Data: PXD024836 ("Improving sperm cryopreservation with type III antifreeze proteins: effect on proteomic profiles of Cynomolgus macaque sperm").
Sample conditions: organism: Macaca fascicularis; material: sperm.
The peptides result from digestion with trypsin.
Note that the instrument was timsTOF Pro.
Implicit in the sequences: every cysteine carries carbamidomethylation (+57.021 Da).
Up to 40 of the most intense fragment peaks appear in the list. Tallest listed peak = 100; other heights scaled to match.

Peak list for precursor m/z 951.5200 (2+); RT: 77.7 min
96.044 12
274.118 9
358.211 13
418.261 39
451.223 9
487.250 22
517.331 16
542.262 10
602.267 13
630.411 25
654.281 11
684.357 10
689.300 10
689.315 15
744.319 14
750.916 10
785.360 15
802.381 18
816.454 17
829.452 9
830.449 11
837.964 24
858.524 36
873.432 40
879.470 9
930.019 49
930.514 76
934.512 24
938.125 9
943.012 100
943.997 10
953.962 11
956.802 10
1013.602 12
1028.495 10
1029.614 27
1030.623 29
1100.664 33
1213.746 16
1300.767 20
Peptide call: INASTDSLAK[Carbamyl]DLIVSALK [probable, 90%]
Molecular formula: C82H144N22O29
Matched intensity: 59%
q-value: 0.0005
Annotated peaks:
96.044 12 unknown
274.118 9 unknown
358.211 13 unknown
418.261 39 y(4)
451.223 9 unknown
487.250 22 b(5)
517.331 16 y(5)
542.262 10 unknown
602.267 13 b(6)
630.411 25 y(6)
654.281 11 unknown
684.357 10 b(13)-H2O²⁺
689.300 10 unknown
689.315 15 b(7)
744.319 14 unknown
750.916 10 unknown
785.360 15 b(8)-NH3
802.381 18 b(8)
816.454 17 unknown
829.452 9 y(16)-NH3²⁺
830.449 11 unknown
837.964 24 y(16)²⁺
858.524 36 y(8)
873.432 40 b(9)
879.470 9 unknown
930.019 49 unknown
930.514 76 unknown
934.512 24 unknown
938.125 9 unknown
943.012 100 prec-NH3²⁺
943.997 10 unknown
953.962 11 unknown
956.802 10 unknown
1013.602 12 unknown
1028.495 10 unknown
1029.614 27 y(9)
1030.623 29 y(9) isotope
1100.664 33 y(10)
1213.746 16 y(11)
1300.767 20 y(12)